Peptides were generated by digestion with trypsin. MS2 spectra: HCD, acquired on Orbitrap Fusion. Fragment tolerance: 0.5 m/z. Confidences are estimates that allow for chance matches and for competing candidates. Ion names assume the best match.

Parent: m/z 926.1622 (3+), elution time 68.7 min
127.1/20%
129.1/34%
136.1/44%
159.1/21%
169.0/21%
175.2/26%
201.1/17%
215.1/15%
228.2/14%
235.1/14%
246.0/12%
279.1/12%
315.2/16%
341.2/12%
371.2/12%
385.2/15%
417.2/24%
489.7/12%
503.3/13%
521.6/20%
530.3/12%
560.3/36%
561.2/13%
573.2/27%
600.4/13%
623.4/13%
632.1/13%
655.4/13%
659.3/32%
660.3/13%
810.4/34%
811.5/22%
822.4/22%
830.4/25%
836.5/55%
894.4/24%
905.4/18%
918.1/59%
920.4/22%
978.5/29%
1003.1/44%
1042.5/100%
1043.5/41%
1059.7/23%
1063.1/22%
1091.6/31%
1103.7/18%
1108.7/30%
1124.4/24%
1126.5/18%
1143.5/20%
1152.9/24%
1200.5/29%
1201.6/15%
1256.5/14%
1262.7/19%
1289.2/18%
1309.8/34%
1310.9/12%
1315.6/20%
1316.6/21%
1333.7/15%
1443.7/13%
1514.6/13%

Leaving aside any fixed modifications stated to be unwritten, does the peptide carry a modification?
Yes, as follows: carbamylation on K12.

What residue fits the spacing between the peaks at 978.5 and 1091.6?
The gap equals 113.1 and corresponds to leucine or isoleucine (L/I), which has a residue mass of 113.1.

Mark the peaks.
175.2 y1 +R, 417.2 y3 +IE, 530.3 y4 +L, 830.4 y6 +WN, 1042.5 y8 +PD, 1143.5 y9 +T, 1200.5 y10 +G, 1315.6 y11 +D, 1443.7 y12 +Q, 1514.6 y13 +A, 215.1 b2 +IT, 810.4 b8, 978.5 b10 +PA, 489.7 b10 2+, 1091.6 b11 +I, 1262.7 b12 +K[+43.0058], 632.1 b12 2+, 1333.7 b13 +A, 1124.4 b21 2+, 1126.5 y9-NH3, 600.4 b6 or y15 3+, 920.4 parent-H2O 3+, 159.1 imm(W), 811.5 b8 isotope, 1043.5 y8 isotope, 1201.6 y10 isotope

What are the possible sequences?
ITGTARPLPAIK[+43.0058]AQDGTPDWNLIER (confidence 90%)

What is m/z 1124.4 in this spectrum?
m/z 1124.4 represents b21 2+, namely the first 21 residues (ITGTARPLPAIKAQDGTPDWN), charge 2+.

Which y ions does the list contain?
y1, y3, y4, y6, y8, y9, y10, y11, y12 and y13.